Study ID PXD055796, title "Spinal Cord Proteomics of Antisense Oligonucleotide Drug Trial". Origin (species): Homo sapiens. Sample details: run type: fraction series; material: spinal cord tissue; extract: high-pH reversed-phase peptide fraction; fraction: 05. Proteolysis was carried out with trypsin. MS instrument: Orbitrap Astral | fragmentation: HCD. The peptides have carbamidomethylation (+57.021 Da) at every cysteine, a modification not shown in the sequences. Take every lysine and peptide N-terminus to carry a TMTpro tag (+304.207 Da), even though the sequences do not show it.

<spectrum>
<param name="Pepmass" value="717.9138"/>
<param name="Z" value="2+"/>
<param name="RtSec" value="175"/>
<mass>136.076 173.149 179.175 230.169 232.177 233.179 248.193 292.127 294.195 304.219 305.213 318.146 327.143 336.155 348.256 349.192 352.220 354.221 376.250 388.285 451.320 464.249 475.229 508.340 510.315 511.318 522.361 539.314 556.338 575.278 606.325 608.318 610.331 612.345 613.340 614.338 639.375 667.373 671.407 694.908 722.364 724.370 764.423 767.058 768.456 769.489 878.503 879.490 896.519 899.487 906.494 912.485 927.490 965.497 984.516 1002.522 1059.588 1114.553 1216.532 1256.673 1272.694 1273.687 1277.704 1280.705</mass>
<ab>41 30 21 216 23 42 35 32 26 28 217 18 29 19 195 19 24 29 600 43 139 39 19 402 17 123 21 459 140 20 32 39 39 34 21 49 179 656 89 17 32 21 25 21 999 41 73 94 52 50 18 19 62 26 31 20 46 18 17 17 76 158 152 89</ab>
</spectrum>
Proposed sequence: AYQPYGK (very high)
Modified residues: only the fixed ones
Calculated monoisotopic mass: 1433.8164 Da
Mass error: -2.3 ppm
Bonds covered: 6 of 6
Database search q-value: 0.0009
Stretches of unproven order: none
Fragment matches: 136.076: immonium Y, 292.127: internal YQ, 305.213: tag ion, 318.146: internal PYG, 348.256: a1, 376.250: b1, 451.320: y1, 508.340: y2, 511.318: a2, 539.314: b2, 639.375: a3, 667.373: b3, 671.407: y3, 764.423: b4, 768.456: y4, 879.490: y5-NH3, 896.519: y5, 927.490: b5, 984.516: b6, 1059.588: y6